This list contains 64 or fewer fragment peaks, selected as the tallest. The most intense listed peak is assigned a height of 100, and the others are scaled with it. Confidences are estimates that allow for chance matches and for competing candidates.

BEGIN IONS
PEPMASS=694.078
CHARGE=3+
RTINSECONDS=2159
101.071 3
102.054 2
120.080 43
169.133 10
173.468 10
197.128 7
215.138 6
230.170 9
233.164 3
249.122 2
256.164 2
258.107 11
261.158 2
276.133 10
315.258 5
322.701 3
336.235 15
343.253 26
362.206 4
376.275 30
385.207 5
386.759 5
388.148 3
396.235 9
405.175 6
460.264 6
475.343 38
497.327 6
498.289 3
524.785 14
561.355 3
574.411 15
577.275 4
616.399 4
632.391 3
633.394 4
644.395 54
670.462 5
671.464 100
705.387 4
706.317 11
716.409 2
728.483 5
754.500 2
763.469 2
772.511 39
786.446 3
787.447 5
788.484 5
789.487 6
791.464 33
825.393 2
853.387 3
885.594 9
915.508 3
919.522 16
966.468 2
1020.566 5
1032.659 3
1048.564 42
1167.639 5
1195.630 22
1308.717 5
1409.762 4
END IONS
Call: (tmt)-IPGFFQEFITPVVK(tmt), very high, 99%
Bonds covered: 12 of 13; Source protein: DNA topoisomerase 2 (CTHT_0038710, G0S8N4); Organism: Chaetomium thermophilum; Neutral mass: 2079.212 Da; Order not shown by the fragments: P2-G3
Marked peaks:
  101.071 Imm-Q
  102.054 Imm-E
  120.080 Imm-F
  169.133 internal PV-CO
  197.128 internal PV
  215.138 internal IT
  230.170 whole tag
  233.164 internal FI-CO
  258.107 internal QE
  261.158 internal FI
  276.133 internal FQ
  315.258 a1
  336.235 y4 2+
  343.253 b1
  362.206 internal FIT
  376.275 y1
  386.759 y5 2+
  405.175 internal FQE
  475.343 y2
  497.327 b3
  574.411 y3
  577.275 internal PGFFQ
  616.399 a4
  644.395 b4
  671.464 y4
  706.317 internal PGFFQE
  754.500 y5-H2O
  763.469 a5
  772.511 y5
  791.464 b5
  885.594 y6
  919.522 b6
  1020.566 a7
  1032.659 y7
  1048.564 b7
  1167.639 a8
  1195.630 b8
  1308.717 b9
  1409.762 b10

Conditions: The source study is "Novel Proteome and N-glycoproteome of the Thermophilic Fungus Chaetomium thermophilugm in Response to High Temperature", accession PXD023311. Taxon: Thermochaetoides thermophila. Experimental condition: strain: CGMCC 3.17990; material: mycelium; medium: CCM medium; time: 3 days growth; temperature: 30, 50 and 55 °C mixed in one TMT set; fraction: 11. Protease: trypsin. Data were collected with HCD fragmentation on Q Exactive Plus.